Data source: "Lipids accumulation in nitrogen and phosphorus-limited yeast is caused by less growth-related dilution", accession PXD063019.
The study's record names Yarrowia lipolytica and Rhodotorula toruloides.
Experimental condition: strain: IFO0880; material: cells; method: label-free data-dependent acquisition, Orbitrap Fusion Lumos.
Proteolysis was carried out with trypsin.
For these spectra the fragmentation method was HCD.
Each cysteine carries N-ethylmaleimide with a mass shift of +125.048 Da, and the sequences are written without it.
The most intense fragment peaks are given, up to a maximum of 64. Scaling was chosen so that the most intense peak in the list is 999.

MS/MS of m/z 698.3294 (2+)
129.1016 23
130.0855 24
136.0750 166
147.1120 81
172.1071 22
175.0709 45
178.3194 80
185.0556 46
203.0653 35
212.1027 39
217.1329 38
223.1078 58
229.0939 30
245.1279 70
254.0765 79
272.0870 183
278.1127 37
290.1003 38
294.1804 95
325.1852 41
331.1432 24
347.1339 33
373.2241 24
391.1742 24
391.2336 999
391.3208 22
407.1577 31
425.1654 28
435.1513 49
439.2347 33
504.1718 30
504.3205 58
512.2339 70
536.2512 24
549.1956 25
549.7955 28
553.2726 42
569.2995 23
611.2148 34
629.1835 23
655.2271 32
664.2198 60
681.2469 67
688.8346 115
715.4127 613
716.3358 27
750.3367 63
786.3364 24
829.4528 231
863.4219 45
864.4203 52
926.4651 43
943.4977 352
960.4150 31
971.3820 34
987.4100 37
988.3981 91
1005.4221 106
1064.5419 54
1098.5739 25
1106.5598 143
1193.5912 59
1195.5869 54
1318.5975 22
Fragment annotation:
391.2336 → y3
715.4127 → y6
943.4977 → y8
829.4528 → y7
272.0870 → b3-18
136.0750 → Y immonium
1106.5598 → y9
1005.4221 → b9
294.1804 → y2
988.3981 → b9-17
147.1120 → y1
245.1279 → internal-PF
681.2469 → b6
664.2198 → b6-17
1193.5912 → y10
504.3205 → y4
435.1513 → b4-18
185.0556 → b2-18
175.0709 → a2
926.4651 → y8-17
325.1852 → internal-PNI
212.1027 → internal-NP
290.1003 → b3
217.1329 → internal-PF-28
278.1127 → internal-YN
987.4100 → b9-18
203.0653 → b2
229.0939 → internal-NN
549.1956 → b5-18
130.0855 → y1-17
373.2241 → y3-18
129.1016 → y1-18
Best candidate: N(+0.98)SSYNNPNIPFK
Certainty: high
Monoisotopic mass: 1394.6466 Da; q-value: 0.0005